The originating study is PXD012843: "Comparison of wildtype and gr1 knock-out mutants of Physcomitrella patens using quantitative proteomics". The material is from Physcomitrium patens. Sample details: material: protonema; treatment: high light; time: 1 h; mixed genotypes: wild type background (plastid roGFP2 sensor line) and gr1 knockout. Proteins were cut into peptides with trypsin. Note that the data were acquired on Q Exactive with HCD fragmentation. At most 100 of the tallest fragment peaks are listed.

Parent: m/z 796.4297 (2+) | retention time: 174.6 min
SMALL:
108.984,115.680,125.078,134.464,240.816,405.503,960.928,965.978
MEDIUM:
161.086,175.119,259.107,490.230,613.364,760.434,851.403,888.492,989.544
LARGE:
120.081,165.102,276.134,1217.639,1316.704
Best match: FQVDLTQFPIIDR [99%]
Precursor mass error: +2.7 ppm
Matched intensity: 75%
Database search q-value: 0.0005
From protein: Glutathione S-transferase zeta 1 (GSTZ1, A9TX47)
Protein's organism: Physcomitrium patens
Residues the ladder does not order: F1-Q2, P9-D12
Fragment matches: F immonium = 120.08, y1 = 175.12, b2-NH3 = 259.11, b2 = 276.13, b4 = 490.23, y5 = 613.36, y6 = 760.43, y7 = 888.49, y8 = 989.54, y10 = 1217.64, y11 = 1316.70